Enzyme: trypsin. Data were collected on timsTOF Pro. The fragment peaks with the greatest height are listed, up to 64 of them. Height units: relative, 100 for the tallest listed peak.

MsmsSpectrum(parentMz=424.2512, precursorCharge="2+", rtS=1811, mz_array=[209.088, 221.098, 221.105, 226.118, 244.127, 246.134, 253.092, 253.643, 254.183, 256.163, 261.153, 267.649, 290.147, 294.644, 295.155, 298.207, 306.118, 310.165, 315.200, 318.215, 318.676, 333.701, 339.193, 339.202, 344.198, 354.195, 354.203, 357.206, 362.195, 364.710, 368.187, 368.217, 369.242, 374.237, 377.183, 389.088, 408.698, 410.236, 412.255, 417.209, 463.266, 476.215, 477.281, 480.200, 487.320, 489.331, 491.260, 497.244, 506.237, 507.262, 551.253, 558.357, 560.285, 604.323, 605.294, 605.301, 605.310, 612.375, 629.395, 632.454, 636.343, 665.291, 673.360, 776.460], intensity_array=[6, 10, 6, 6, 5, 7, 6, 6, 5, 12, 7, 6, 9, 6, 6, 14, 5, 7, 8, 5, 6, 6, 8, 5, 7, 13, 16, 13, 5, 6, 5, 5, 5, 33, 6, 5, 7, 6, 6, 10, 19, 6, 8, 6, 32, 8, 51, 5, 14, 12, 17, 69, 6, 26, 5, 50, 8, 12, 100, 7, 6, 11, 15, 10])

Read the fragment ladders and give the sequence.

The precursor appears at m/z 424.2512 with charge 2+; its neutral mass is 846.488 Da.

y ladder from the C-terminus, baseline water + proton = 19.018:
y2 261.153: +242.135 = perhaps E + L/I, or K + N (order unknown)
y3 374.237: +113.084 = L/I
y4 487.320: +113.083 = L/I
y5 558.357: +71.037 = A
y6 629.395: +71.038 = A
y7 776.460: +147.065 = F
Spacing between the final y ion and MH+: 71.04 = A

Reading, N- to C-terminus: AFAALL[242.135] (unresolved stretches are given as masses). Leu and Ile weigh the same, so both are written L.

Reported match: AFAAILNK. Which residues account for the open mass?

242.135: NK, 242.138 by calculation
Calculated mass 846.496 Da; observed 846.488 Da.

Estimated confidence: 99%
Matched peaks: 244.13 = y2-NH3+, 256.16 = internal AAI, 261.15 = y2+, 290.15 = b3+, 315.20 = y6++, 357.21 = y3-NH3+, 374.24 = y3+, 412.26 = internal AILN, 487.32 = y4+, 558.36 = y5+, 629.40 = y6+, 776.46 = y7+